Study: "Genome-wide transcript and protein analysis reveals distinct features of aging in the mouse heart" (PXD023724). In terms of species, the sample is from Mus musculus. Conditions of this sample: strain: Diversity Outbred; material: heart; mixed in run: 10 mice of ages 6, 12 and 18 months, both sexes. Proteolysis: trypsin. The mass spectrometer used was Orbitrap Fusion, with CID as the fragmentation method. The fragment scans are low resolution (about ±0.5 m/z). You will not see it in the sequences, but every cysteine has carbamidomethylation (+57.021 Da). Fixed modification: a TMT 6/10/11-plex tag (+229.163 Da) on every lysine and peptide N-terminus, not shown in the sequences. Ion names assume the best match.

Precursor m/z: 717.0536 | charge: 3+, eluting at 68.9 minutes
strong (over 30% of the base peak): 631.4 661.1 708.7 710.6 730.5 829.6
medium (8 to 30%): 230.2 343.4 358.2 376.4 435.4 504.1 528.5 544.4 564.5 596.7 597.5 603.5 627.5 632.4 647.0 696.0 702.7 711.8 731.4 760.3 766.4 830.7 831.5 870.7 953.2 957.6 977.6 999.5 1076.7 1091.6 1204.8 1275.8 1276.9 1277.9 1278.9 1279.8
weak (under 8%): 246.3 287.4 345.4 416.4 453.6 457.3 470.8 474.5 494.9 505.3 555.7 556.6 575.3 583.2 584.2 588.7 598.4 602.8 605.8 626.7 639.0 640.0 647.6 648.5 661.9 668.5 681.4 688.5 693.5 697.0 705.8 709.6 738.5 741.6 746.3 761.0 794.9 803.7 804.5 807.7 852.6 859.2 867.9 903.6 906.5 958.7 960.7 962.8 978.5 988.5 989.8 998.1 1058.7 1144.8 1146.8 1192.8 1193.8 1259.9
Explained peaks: 246.3 y2+ | 345.4 y3+ | 416.4 y4+ | 504.1 b7++ | 544.4 y5+ | 631.4 y6+ | 632.4 y6+ M+1 | 661.1 b9++ | 710.6 b10++ | 730.5 y7+ | 731.4 y7+ M+1 | 760.3 b11++ | 804.5 b5+ | 829.6 y8+ | 830.7 y8+ M+1 | 957.6 y9+ | 958.7 y9+ M+1 | 1192.8 b8+ | 1193.8 b8+ M+1
ID: RETTSTTWQVVSQAVAR - 99%
Theoretical neutral mass: 2148.1490 Da; Share of listed intensity explained: 39%; Backbone bonds with an ion: 10 of 16; Source protein: Titin (Ttn, A2ASS6); Species: Mus musculus; Measured neutral mass: 2148.139 Da; Residues the ladder does not order: R1-S5, A16-R17